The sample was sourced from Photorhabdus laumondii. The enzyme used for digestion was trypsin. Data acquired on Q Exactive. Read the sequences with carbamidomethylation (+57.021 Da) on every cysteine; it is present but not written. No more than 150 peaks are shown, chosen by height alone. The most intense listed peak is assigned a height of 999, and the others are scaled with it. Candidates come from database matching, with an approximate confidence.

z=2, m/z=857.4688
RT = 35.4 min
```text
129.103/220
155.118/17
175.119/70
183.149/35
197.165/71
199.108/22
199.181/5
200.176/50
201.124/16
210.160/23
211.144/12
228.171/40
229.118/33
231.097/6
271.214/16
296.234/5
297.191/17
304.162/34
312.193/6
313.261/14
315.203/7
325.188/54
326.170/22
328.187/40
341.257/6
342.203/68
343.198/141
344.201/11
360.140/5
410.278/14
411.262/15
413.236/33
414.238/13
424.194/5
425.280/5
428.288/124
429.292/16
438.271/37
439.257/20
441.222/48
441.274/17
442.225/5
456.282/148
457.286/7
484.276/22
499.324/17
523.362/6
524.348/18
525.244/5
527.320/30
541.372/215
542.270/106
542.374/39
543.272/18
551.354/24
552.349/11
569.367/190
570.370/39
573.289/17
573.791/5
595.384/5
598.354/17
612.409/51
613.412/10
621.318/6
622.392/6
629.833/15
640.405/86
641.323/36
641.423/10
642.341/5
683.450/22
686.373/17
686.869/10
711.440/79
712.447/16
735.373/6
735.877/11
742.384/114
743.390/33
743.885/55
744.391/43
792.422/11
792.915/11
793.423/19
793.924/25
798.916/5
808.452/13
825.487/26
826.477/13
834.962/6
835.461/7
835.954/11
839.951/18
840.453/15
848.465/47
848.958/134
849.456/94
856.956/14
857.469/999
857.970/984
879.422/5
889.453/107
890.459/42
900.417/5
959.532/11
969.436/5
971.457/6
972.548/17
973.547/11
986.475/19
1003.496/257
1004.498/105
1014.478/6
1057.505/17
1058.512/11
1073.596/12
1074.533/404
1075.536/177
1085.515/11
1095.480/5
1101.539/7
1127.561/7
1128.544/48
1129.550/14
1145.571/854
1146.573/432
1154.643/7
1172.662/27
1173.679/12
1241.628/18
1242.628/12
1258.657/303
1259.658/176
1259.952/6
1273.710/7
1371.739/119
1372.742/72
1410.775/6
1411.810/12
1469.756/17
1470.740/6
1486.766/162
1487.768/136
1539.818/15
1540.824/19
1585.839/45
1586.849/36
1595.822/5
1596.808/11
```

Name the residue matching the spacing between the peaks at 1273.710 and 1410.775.
Gap 137.065: histidine (H), residue mass 137.059.

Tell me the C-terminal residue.
R (arginine).

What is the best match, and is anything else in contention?
KVDLIAANFTVTHER
Est. probability: 99%

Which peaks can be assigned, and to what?
  175.119 y_1
  200.176 a_2
  201.124 TV internal
  210.160 b_2-H2O
  211.144 b_2-NH3
  228.171 b_2
  229.118 DL internal
  304.162 y_2
  315.203 a_3
  325.188 b_3-H2O
  326.170 b_3-NH3
  328.187 VDL internal
  342.203 DLI internal
  343.198 b_3
  344.201 b_3+i
  413.236 DLIA internal
  414.238 DLIA internal+i
  424.194 y_3-NH3
  428.288 a_4
  429.292 a_4+i
  438.271 b_4-H2O
  439.257 b_4-NH3
  441.222 y_3
  441.274 VDLI internal
  442.225 y_3+i
  456.282 b_4
  457.286 b_4+i
  525.244 y_4-NH3
  541.372 a_5
  542.270 y_4
  542.374 a_5+i
  543.272 y_4+i
  551.354 b_5-H2O
  552.349 b_5-H2O+i
  569.367 b_5
  570.370 b_5+i
  573.289 y_10²⁺
  573.791 y_10²⁺+i
  612.409 a_6
  613.412 a_6+i
  621.318 y_11-NH3²⁺
  622.392 b_6-H2O
  629.833 y_11²⁺
  640.405 b_6
  683.450 a_7
  686.373 y_12²⁺
  686.869 y_12²⁺+i
  711.440 b_7
  712.447 b_7+i
  735.373 y_13-NH3²⁺
  742.384 y_6
  743.390 y_6+i
  743.885 y_13²⁺
  744.391 y_13²⁺+i
  793.423 y_14²⁺
  793.924 y_14²⁺+i
  808.452 b_8-NH3
  825.487 b_8
  826.477 b_8+i
  848.465 precursor-H2O²⁺
  848.958 precursor-NH3²⁺
  849.456 precursor-NH3²⁺+i
  857.469 precursor²⁺
  857.970 precursor²⁺+i
  889.453 y_7
  890.459 y_7+i
  972.548 b_9
  973.547 b_9+i
  986.475 y_8-NH3
  1003.496 y_8
  1004.498 y_8+i
  1057.505 y_9-NH3
  1058.512 y_9-NH3+i
  1073.596 b_10
  1074.533 y_9
  1075.536 y_9+i
  1127.561 y_10-H2O
  1128.544 y_10-NH3
  1129.550 y_10-NH3+i
  1145.571 y_10
  1146.573 y_10+i
  1172.662 b_11
  1173.679 b_11+i
  1241.628 y_11-NH3
  1242.628 y_11-NH3+i
  1258.657 y_11
  1259.658 y_11+i
  1273.710 b_12
  1371.739 y_12
  1372.742 y_12+i
  1410.775 b_13
  1486.766 y_13
  1487.768 y_13+i
  1539.818 b_14
  1540.824 b_14+i
  1585.839 y_14
  1586.849 y_14+i

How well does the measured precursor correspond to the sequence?
Compared with the calculated m/z (857.4678), the error amounts to +1.2 ppm.

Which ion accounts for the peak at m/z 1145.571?
It is y_10 at m/z 1145.571: the last 10 residues (AANFTVTHER), charge 1+.

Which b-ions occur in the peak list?
b2, b3, b4, b5, b6, b7, b8, b9, b10, b11, b12, b13 and b14.